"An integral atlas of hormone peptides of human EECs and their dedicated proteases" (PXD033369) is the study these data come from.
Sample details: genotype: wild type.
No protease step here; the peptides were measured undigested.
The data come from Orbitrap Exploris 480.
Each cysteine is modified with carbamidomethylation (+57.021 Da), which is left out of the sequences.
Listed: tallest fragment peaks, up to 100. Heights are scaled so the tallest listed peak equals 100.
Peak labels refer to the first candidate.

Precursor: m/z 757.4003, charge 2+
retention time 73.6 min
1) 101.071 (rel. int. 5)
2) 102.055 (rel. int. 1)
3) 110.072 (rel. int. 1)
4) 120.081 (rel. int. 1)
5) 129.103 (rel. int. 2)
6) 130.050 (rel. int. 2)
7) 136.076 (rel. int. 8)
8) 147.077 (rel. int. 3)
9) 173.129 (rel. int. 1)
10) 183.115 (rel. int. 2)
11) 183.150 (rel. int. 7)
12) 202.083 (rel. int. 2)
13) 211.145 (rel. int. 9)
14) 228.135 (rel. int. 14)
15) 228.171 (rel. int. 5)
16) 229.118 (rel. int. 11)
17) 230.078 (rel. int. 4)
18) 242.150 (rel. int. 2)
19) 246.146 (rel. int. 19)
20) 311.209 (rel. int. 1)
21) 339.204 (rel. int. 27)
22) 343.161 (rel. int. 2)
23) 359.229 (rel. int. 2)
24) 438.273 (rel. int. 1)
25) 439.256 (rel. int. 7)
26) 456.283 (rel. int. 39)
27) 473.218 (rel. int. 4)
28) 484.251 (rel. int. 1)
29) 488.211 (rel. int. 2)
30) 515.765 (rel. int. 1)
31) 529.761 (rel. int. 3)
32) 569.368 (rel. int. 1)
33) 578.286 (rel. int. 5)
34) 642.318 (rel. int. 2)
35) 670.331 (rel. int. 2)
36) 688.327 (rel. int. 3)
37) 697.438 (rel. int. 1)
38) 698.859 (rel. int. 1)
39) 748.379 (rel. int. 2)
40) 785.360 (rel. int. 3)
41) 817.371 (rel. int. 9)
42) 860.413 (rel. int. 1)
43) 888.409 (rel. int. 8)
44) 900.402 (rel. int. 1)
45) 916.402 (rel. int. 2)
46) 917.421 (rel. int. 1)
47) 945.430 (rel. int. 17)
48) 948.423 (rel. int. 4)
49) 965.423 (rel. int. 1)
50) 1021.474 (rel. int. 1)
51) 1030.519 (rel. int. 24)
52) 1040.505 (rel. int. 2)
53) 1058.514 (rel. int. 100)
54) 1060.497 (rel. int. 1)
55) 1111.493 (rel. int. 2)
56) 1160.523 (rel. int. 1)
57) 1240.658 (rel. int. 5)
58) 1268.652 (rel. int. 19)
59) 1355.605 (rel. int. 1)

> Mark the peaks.
246.146  y2
359.229  y3
456.283  y4
569.368  y5
488.211  b4
688.327  b6
817.371  b7
888.409  b8
945.430  b9
473.218  b9^2
1058.514  b10
529.761  b10^2
578.286  b11^2
1268.652  b12
698.859  b13^2
228.135  y2-H2O
229.118  y2-NH3
438.273  y4-H2O
439.256  y4-NH3
1040.505  b10-H2O
860.413  a8
1030.519  a10
1240.658  a12
183.150  int LP-CO
211.145  int LP
242.150  int LQ
339.204  int PLQ
101.071  Imm-Q
102.055  Imm-E

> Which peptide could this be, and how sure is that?
SREDSLEAGLPLQV
Reliability: 0.99
Probable co-eluting peptide: NDLEDKNSPFYYDWHSLQ (3+, m/z 757.68): y1 147.077, b2 230.078, b3 343.161, y4 484.251, y5 670.331, y6 785.360, b8 916.402, y7 948.423, y8 1111.493, b10 1160.523, y10 1355.605